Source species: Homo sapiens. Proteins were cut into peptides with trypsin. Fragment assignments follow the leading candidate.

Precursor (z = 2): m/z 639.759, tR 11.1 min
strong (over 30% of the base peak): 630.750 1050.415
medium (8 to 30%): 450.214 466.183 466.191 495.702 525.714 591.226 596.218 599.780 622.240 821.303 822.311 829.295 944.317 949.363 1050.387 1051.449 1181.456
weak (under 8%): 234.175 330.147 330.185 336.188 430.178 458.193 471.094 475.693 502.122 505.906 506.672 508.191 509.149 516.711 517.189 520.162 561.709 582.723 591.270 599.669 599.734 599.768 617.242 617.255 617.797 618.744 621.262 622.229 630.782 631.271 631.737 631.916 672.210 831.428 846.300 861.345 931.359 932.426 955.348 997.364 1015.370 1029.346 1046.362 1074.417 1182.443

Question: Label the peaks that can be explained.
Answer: {"450.21": "y4", "821.30": "y6", "949.36": "y7", "1050.42": "y8", "525.71": "y8(2+)", "1181.46": "y9", "591.23": "y9(2+)", "330.15": "b3", "829.30": "b6", "944.32": "b7", "931.36": "y7-18", "466.18": "y7-18(2+)", "516.71": "y8-18(2+)", "517.19": "y8-17(2+)", "582.72": "y9-17(2+)", "630.75": "prec-18(2+)"}

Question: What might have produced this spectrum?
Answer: PMTQY(+79.97)QDTSK
Conf.: very strong, 99%
Lower-ranked matches: none

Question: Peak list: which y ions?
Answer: y4, y6, y7, y8 and y9.